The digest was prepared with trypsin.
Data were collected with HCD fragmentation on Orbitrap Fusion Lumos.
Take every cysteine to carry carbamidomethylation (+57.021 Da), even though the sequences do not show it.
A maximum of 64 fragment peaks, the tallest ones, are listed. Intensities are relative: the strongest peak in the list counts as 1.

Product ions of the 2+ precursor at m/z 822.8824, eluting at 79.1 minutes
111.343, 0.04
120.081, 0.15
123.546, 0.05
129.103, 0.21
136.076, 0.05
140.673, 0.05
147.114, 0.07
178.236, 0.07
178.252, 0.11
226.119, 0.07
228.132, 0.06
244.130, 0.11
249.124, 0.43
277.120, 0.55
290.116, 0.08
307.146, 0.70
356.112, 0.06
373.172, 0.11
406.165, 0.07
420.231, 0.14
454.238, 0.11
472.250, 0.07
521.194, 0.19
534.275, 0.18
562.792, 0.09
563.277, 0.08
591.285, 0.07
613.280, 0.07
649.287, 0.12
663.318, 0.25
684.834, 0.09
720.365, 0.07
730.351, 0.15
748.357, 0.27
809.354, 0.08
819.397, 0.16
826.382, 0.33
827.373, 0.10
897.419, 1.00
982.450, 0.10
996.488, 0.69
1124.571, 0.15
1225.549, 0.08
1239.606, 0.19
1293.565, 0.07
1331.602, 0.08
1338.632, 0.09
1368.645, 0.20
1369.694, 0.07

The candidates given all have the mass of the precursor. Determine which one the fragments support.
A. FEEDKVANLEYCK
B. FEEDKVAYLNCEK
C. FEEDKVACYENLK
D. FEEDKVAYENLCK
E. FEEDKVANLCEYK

Best fit: D

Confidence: confident
Explained peaks:
m/z 147.11: y1
m/z 307.15: y2
m/z 420.23: y3
m/z 534.28: y4
m/z 663.32: y5
m/z 826.38: y6
m/z 897.42: y7
m/z 996.49: y8
m/z 1124.57: y9
m/z 562.79: y9++
m/z 1239.61: y10
m/z 1368.65: y11
m/z 684.83: y11++
m/z 277.12: b2
m/z 406.17: b3
m/z 521.19: b4
m/z 649.29: b5
m/z 748.36: b6
m/z 819.40: b7
m/z 982.45: b8
m/z 1225.55: b10
m/z 613.28: b10++
m/z 1338.63: b11
m/z 129.10: y1-H2O
m/z 290.12: y2-NH3
m/z 809.35: y6-NH3
m/z 730.35: b6-H2O
m/z 249.12: a2
m/z 720.37: a6
m/z 244.13: DK internal
m/z 373.17: EDK internal
m/z 120.08: F immonium
m/z 136.08: Y immonium